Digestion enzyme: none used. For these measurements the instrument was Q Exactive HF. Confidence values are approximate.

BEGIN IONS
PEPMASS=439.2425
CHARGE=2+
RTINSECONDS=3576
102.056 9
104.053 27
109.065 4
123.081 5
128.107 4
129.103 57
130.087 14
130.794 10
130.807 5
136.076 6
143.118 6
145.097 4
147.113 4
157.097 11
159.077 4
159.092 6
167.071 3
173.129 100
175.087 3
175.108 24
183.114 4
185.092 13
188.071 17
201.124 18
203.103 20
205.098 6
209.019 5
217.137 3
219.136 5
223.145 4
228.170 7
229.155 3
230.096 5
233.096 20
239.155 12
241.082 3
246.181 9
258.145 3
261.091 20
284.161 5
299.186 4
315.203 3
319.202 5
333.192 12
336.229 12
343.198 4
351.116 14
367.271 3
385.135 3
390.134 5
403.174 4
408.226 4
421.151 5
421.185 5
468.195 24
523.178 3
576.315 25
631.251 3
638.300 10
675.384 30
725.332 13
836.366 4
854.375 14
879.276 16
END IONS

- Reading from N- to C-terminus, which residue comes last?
  Tryptophan, written W.

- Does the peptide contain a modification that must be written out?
  No, none to report.

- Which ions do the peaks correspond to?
  y1	205.098
y2	333.192
y5	576.315
y6	675.384
b2	203.103
b2-H2O	185.092
b3-H2O	284.161
a2	175.108
imm. W	159.092

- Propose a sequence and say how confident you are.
  TTVGSVKW - very high, 98%

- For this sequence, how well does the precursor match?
  theoretical_mz=439.2425; error=-0.1 ppm.

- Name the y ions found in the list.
  y1, y2, y5 and y6.

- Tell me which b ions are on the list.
  b2.

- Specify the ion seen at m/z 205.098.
  The ion y1 gives the peak at m/z 205.098; it corresponds to the last residue (W), charge 1+.